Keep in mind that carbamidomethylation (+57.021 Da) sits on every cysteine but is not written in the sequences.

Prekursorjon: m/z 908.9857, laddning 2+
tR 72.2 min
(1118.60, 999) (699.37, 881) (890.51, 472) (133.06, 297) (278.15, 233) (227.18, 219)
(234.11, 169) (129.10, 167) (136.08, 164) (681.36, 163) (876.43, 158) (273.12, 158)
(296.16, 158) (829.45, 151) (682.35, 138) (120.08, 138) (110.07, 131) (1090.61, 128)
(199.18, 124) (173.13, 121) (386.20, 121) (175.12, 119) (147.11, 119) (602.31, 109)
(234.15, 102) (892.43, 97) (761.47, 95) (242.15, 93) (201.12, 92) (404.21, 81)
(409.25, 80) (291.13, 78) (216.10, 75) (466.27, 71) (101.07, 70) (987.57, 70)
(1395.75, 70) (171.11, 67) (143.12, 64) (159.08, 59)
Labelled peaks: 133.06 y1 +N, 234.11 y2 +T, 291.13 y3 +G, 404.21 y4 +L, 602.31 y6 +PT, 699.37 y7 +P, 227.18 b2 +LL, 761.47 b7, 890.51 b8 +E, 987.57 b9 +P, 1118.60 b10 +M, 216.10 y2-H2O, 273.12 y3-H2O, 386.20 y4-H2O, 681.36 y7-H2O, 682.35 y7-NH3, 1395.75 b13-H2O, 199.18 a2, 1090.61 a10, 143.12 LG-CO internal, 159.08 GT internal, 171.11 LG internal, 242.15 IQ internal, 278.15 PPT-H2O internal, 296.16 PPT internal, 409.25 PPTL internal, 466.27 PPTLG internal, 101.07 Imm-Q, 110.07 Imm-H
Assignment: LLIQVGHEPMPPTLGTN [almost certain]
Chemical formula: C81H133N21O24S
Source protein: Mitochondrial carrier homolog 1 (MTCH1, Q9NZJ7)
Protein's organism: Homo sapiens

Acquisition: Sample from Homo sapiens. Recorded for this sample: material: bladder tissue; method: LC-MS/MS, Q Exactive HF. Frag. method: HCD.